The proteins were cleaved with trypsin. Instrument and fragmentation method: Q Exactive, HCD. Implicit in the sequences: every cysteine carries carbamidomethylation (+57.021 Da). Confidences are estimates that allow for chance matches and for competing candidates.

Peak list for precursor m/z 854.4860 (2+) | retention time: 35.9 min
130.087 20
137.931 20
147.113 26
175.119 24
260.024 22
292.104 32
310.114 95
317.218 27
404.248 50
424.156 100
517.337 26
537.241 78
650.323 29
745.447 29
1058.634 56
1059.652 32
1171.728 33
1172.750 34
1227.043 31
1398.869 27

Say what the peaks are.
[(147.11, "y1"), (317.22, "y3"), (404.25, "y4"), (517.34, "y5"), (745.45, "y7"), (1058.63, "y10"), (1171.73, "y11"), (1398.87, "y13"), (310.11, "b3"), (424.16, "b4"), (537.24, "b5"), (650.32, "b6"), (130.09, "y1-17"), (292.10, "b3-18")]

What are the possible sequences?
DGHNLISLLEVLSGIK (prob. 0.99)

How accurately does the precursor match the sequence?
The error is +0.4 ppm, given a calculated m/z of 854.4856.

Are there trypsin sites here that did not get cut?
Missed sites: 0.